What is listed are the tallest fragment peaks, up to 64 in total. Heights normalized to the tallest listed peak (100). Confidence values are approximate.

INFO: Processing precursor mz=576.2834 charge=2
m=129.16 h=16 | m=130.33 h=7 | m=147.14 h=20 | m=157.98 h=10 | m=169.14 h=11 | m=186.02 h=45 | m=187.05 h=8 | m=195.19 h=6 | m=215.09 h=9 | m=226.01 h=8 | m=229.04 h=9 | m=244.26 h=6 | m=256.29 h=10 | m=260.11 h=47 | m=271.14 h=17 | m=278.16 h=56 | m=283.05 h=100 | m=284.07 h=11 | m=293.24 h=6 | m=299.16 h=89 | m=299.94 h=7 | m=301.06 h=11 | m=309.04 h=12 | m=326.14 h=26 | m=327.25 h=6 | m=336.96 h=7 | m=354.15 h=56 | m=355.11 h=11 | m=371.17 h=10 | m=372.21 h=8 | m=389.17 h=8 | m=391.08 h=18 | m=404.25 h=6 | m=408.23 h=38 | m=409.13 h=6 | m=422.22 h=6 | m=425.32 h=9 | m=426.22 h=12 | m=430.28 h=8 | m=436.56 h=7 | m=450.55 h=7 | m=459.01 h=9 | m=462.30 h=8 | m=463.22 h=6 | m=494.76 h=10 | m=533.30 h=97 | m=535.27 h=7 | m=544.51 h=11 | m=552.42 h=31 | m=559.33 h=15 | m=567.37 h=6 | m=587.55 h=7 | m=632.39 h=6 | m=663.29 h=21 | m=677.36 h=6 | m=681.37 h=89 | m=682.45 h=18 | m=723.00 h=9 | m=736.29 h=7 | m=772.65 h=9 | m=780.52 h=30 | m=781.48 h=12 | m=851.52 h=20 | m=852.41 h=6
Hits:
1. EGNAVEYEIK: 99%
Explained intensity: 45% | Precursor neutral mass: 1150.552 Da
Assigned peaks: 283.05 (b3-H2O), 681.37 (y5), 354.15 (b4-H2O), 260.11 (y2), 552.42 (y4), 780.52 (y6), 663.29 (y5-H2O), 851.52 (y7), 147.14 (y1), 391.08 (y6++), 682.45 (y5 isotope), 129.16 (y1-H2O), 781.48 (y6 isotope), 426.22 (y7++), 169.14 (b2-H2O), 301.06 (b3), 371.17 (y3-H2O), 389.17 (y3), 535.27 (y4-NH3), 567.37 (prec-H2O++), 852.41 (y7 isotope)

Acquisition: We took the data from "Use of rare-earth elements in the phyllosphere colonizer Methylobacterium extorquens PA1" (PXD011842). The origin of the sample is Methylorubrum extorquens PA1. Conditions of this sample: strain: PA1; material: bacterial cells. Digestion enzyme: trypsin. Fragmentation by HCD; spectra measured on Orbitrap Fusion. Low-resolution MS/MS; allow 0.5 m/z on fragment masses.